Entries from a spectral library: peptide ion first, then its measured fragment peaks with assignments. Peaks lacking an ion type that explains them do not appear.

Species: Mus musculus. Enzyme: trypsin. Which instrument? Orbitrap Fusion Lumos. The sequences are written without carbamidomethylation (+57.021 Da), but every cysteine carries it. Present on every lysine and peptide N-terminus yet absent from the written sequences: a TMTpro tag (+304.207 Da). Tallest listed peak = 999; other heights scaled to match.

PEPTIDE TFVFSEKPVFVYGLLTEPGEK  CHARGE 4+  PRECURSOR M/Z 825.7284
* 102.055,47 imm. E
* 120.081,264 imm. F
* 136.076,117 imm. Y
* 155.082,57 int(PG)
* 169.134,92 int(PV-CO)
* 187.072,26 int(GE)
* 197.129,148 int(PV)
* 221.093,24 int(YG)
* 284.125,23 int(EPG)
* 305.216,123 whole tag
* 344.199,92 int(PVF)
* 367.724,249 y4^2+
* 406.263,53 b1
* 443.269,37 int(PVFV)
* 451.322,225 y1
* 553.332,106 b2
* 562.360,42 y2-H2O
* 580.367,97 y2
* 619.378,23 y3-H2O
* 624.409,26 a3
* 637.386,260 y3
* 649.386,55 int(SEK)
* 652.402,234 b3
* 663.349,32 int(PVFVYG)
* 715.422,34 b7-H2O^2+
* 724.429,999 b7^2+
* 734.440,891 y4
* 772.956,33 b8^2+
* 796.457,34 int(FSEK)
* 799.472,118 b4
* 822.490,311 b9^2+
* 845.480,52 y5-H2O
* 863.485,52 y5
* 868.498,31 b5-H2O
* 886.503,43 b5
* 887.517,29 b10-NH3^2+
* 896.025,331 b10^2+
* 945.560,230 b11^2+
* 964.536,65 y6
* 1015.548,61 b6
* 1027.093,79 b12^2+
* 1055.606,203 b13^2+
* 1112.145,33 b14^2+
ID confidence: confident

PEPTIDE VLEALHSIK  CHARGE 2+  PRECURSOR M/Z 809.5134
* 110.072,578 imm. H
* 225.099,57 int(HS)
* 305.216,411 whole tag
* 314.172,46 int(LEA)
* 338.186,56 int(LHS)
* 376.292,353 a1
* 404.285,702 b1
* 451.322,670 y1
* 517.369,354 b2
* 564.410,293 y2
* 618.416,75 a3
* 646.413,707 b3
* 651.442,718 y3
* 689.453,87 a4
* 717.450,999 b4
* 770.492,81 y4-H2O
* 788.498,711 y4
* 800.512,71 parent-H2O^2+
* 802.540,141 a5
* 830.534,907 b5
* 901.587,183 y5
* 939.599,169 a6
* 967.595,380 b6
* 972.624,220 y6
* 1036.613,194 b7-H2O
* 1054.626,283 b7
* 1101.665,107 y7
* 1149.698,128 b8-H2O
* 1214.739,164 y8
ID confidence: confident

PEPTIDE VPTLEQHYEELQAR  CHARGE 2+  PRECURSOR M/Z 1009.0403
* 110.072,148 imm. H
* 175.120,154 y1
* 199.109,54 int(PT)
* 301.133,75 int(HY)
* 305.216,670 whole tag
* 374.217,55 y3
* 376.290,798 a1
* 404.285,999 b1
* 422.160,79 int(YEE)
* 441.235,71 int(PTLE)
* 487.300,135 y4
* 569.297,75 int(PTLEQ)
* 616.348,191 y5
* 706.358,142 int(PTLEQH)
* 745.392,83 y6
* 908.452,89 y7
* 972.572,78 b6
* 1045.507,126 y8
* 1173.568,140 y9
* 1174.581,189 y9 iso1
* 1613.815,191 y13
ID confidence: confident